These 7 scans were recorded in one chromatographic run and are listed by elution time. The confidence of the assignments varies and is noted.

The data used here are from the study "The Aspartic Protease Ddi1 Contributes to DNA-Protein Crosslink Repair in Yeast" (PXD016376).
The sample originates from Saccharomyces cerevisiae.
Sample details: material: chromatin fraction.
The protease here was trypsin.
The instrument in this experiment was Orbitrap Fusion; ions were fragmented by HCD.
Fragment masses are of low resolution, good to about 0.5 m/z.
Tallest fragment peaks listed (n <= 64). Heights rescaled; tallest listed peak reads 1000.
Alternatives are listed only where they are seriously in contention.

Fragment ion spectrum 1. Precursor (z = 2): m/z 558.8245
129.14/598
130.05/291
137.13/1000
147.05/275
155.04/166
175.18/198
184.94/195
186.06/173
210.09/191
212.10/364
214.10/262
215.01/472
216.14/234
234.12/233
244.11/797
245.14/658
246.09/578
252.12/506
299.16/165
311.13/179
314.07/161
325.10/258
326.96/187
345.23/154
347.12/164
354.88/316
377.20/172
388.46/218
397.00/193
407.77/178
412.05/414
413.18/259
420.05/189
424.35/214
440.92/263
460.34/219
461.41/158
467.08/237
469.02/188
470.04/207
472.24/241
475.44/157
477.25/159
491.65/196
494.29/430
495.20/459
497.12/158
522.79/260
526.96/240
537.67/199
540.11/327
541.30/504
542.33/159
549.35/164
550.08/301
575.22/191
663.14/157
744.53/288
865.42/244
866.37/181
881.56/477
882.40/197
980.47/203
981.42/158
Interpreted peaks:
y1-H2O: 137.13
y1: 155.04
y2-H2O: 234.12
y2: 252.12
y4: 420.05
parent-H2O++: 550.08
b8: 865.42
y8: 881.56
y8 isotope: 882.40
y9: 980.47
y9 isotope: 981.42
What it could be:
1. K[Label:13C(6)15N(2)]VTQMTPAPK[Label:13C(6)15N(2)] (prob. 70%)
2. anything else (prob. 30%)
Observed mass: 1115.634 Da

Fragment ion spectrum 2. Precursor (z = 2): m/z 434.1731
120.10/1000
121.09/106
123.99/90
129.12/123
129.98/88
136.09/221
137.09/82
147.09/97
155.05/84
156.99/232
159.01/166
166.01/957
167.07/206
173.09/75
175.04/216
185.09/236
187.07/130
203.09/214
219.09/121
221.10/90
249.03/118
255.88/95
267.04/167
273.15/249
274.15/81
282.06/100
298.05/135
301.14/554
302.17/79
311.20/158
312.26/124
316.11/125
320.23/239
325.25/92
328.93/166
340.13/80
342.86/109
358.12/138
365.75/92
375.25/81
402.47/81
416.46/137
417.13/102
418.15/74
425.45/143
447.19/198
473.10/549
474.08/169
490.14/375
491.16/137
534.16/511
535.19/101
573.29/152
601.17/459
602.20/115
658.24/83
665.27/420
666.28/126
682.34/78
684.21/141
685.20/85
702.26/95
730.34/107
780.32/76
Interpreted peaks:
a2: 175.04
y1 or b2-H2O: 185.09
b2: 203.09
y2 or b3-H2O: 316.11
parent-H2O++: 425.45
y3: 447.19
y4: 534.16
y4 isotope: 535.19
y5: 665.27
y5 isotope: 666.28
y6: 780.32
What it could be:
1. SDMSMMR[Label:13C(6)15N(4)] (prob. 90%)
Calculated mass: 866.3324 Da
Observed mass: 866.332 Da

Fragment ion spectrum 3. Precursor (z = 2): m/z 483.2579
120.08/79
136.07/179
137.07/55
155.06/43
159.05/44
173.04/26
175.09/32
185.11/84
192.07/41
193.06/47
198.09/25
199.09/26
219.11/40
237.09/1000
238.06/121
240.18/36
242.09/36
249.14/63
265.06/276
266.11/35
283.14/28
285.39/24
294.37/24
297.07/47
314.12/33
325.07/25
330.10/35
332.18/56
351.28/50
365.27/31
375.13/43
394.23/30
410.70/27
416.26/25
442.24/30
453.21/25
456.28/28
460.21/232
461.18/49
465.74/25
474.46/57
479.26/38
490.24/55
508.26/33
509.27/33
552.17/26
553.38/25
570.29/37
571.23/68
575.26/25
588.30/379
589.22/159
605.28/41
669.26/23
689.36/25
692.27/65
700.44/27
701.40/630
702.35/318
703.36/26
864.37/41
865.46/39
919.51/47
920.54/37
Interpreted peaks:
imm(F): 120.08
imm(Y): 136.07
y1: 185.11
a2: 237.09
b2: 265.06
y2: 332.18
y3-H2O: 442.24
y3: 460.21
y3 isotope: 461.18
y4-H2O: 570.29
y4-NH3: 571.23
y4: 588.30
y4 isotope: 589.22
y5: 701.40
y5 isotope: 702.35
y6: 864.37
What it could be:
1. TYIQQFR[Label:13C(6)15N(4)] (prob. 99%)
Calculated mass: 964.5006 Da
Observed mass: 964.501 Da

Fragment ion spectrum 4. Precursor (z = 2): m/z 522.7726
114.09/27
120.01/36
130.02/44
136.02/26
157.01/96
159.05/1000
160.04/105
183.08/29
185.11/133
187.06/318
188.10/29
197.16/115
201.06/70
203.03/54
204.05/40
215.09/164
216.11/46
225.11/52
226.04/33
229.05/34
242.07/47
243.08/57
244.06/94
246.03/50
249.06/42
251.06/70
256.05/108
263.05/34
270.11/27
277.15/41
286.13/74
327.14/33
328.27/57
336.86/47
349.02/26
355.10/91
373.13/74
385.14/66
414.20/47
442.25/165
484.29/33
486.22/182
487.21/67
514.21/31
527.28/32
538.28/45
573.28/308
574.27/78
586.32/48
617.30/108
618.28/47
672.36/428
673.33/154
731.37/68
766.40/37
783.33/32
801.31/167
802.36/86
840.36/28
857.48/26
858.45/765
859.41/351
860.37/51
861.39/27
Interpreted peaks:
a2: 159.05
y1: 185.11
b2: 187.06
y2-NH3: 225.11
y2: 242.07
b3: 244.06
b4-H2O: 355.10
b4: 373.13
y4: 442.25
y5: 573.28
y5 isotope: 574.27
y6: 672.36
y6 isotope: 673.33
y7-H2O: 783.33
y7: 801.31
y7 isotope: 802.36
y8-H2O: 840.36
y8: 858.45
y8 isotope: 859.41
What it could be:
1. SVGEVMSIGR[Label:13C(6)15N(4)] (prob. 99%)
Calculated mass: 1043.5309 Da
Observed mass: 1043.531 Da

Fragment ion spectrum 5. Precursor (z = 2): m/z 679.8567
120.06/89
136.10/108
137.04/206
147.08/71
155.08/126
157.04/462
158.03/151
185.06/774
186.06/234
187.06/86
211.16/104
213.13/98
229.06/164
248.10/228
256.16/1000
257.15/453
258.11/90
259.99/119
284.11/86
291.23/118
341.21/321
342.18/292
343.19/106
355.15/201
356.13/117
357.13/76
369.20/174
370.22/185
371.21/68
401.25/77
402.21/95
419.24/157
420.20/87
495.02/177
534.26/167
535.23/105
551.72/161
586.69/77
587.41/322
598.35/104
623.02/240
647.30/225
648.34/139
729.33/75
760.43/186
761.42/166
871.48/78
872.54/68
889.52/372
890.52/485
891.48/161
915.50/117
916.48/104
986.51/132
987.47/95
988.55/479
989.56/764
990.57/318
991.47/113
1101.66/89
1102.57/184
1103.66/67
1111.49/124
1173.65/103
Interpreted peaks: none
What it could be: unidentified
Observed mass: 1357.699 Da

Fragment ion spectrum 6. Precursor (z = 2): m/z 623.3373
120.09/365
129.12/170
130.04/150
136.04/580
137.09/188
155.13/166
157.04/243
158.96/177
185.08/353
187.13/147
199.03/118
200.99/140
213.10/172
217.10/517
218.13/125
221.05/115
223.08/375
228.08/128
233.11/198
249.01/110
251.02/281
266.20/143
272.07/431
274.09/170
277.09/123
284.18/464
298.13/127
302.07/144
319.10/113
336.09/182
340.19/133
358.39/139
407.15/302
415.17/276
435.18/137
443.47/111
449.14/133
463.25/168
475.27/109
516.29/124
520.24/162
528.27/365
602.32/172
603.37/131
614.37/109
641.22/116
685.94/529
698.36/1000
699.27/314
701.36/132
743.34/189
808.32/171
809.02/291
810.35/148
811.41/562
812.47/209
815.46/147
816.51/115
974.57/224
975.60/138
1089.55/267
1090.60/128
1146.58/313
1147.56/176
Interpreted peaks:
a2: 129.12
imm(Y): 136.04
y1: 155.13
b2: 157.04
b3: 272.07
y2: 284.18
a4: 407.15
y3: 415.17
b4: 435.18
a5: 520.24
y4: 528.27
parent-H2O++: 614.37
y5: 641.22
y6: 698.36
y6 isotope: 699.27
y7: 811.41
y7 isotope: 812.47
y8: 974.57
y8 isotope: 975.60
y9: 1089.55
y9 isotope: 1090.60
y10: 1146.58
y10 isotope: 1147.56
What it could be:
1. VGDYLGILMEK[Label:13C(6)15N(2)] (prob. 99%)
Calculated mass: 1244.6566 Da
Observed mass: 1244.660 Da

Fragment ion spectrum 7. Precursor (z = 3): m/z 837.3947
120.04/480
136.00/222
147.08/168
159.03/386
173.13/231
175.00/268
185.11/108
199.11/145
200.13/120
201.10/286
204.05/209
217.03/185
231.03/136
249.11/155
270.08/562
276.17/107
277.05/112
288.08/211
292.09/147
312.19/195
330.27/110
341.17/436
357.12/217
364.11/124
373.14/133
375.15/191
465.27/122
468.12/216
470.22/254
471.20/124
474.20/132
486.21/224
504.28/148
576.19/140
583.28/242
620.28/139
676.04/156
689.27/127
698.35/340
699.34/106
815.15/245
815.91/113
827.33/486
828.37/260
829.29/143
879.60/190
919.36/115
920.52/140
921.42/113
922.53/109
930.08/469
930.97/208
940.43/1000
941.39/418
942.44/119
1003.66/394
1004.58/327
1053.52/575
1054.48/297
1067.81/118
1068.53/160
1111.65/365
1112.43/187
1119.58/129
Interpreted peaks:
imm(F): 120.04
y1: 147.08
imm(W): 159.03
b2: 175.00
y2: 204.05
b3-H2O: 270.08
b3: 288.08
y5++: 292.09
y3: 341.17
b4-H2O: 357.12
b4: 375.15
y4: 470.22
b5-H2O: 486.21
b5: 504.28
y5: 583.28
y6: 698.35
y6 isotope: 699.34
y7: 827.33
y7 isotope: 828.37
y8: 940.43
y8 isotope: 941.39
y17++: 1003.66
y9: 1053.52
y9 isotope: 1054.48
y18++: 1068.53
What it could be:
1. SSLSEFTEGGFQ[Deamidated]WIIEDIEHGK (prob. 75%)
2. SSLSEFTEGGFQWIIEDIEHGK via the M+1 peak (prob. 10%)
3. anything else (prob. 15%)
The extra dalton could be deamidation or an isotope peak.
Observed mass: 2509.162 Da